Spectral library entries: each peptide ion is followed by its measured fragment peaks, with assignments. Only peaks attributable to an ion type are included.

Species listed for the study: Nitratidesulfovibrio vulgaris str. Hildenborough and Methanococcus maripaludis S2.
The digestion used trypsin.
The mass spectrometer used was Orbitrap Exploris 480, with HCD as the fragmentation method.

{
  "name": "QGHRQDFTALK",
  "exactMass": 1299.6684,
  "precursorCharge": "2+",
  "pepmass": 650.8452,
  "peaks": [[110.072, 5, "H immonium"], [129.103, 45, "y1-H2O"], [130.087, 21, "y1-NH3"], [147.113, 43, "y1"], [242.188, 7, "y2-H2O"], [260.198, 29, "y2"], [331.235, 15, "y3"], [361.672, 4, "b6 2+"], [426.694, 4, "b7-NH3 2+"], [432.284, 8, "y4"], [435.206, 8, "b7 2+"], [476.725, 28, "b8-H2O 2+"], [485.730, 31, "b8 2+"], [512.244, 51, "b9-H2O 2+"], [521.249, 60, "b9 2+"], [558.306, 7, "y9 2+"], [568.785, 8, "b10-H2O 2+"], [577.792, 17, "b10 2+"], [579.353, 17, "y5"], [586.810, 6, "y10 2+"], [641.839, 61, "precursor-H2O 2+"], [642.333, 100, "precursor-NH3 2+"], [705.309, 7, "b6-NH3"], [722.336, 27, "b6"], [869.405, 9, "b7"], [952.442, 7, "b8-H2O"], [953.433, 6, "b8-NH3"], [970.454, 12, "b8"], [1013.498, 13, "a9"], [1023.481, 5, "b9-H2O"], [1024.467, 14, "b9-NH3"], [1041.491, 48, "b9"], [1126.580, 16, "a10"], [1137.547, 7, "b10-NH3"], [1154.575, 29, "b10"]]
}
Confidence: very strong, 99%